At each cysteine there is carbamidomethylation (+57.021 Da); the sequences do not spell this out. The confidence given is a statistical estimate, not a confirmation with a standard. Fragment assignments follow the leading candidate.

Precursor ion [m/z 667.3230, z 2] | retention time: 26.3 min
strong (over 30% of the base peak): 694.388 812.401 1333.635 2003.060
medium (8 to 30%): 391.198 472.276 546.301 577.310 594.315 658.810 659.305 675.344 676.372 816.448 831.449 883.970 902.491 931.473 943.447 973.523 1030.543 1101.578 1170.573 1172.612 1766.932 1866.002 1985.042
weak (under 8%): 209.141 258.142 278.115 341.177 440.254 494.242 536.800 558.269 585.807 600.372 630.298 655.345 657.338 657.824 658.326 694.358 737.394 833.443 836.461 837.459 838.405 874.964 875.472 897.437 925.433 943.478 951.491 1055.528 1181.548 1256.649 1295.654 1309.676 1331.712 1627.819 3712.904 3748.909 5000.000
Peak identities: b2 (278.115) | b3 (391.198) | y5 (546.301) | y6-H2O (657.338) | p-NH3(2+) (658.810) | b5 (659.305) | y6 (675.344) | y7 (812.401) | y8-H2O (925.433) | y8 (943.447) | y10 (1170.573) | p (1333.635)
Candidates: {"YNLMHEGINSR": 0.99}
Modifications: none
Formula: C56H88N18O18S
Precursor mass error: +5.2 ppm
Explained intensity: 32%
Cleavages seen: 6 of 10
Order not shown by the fragments: G7-R11

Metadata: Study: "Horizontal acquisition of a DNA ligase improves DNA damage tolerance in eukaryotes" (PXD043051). Source organism: Adineta vaga. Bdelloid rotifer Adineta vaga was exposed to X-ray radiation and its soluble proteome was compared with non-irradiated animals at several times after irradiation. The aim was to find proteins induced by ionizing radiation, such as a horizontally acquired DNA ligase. Sample details: material: whole animal soluble protein extract. The peptides come from proteins digested with trypsin. These spectra were measured on timsTOF Pro.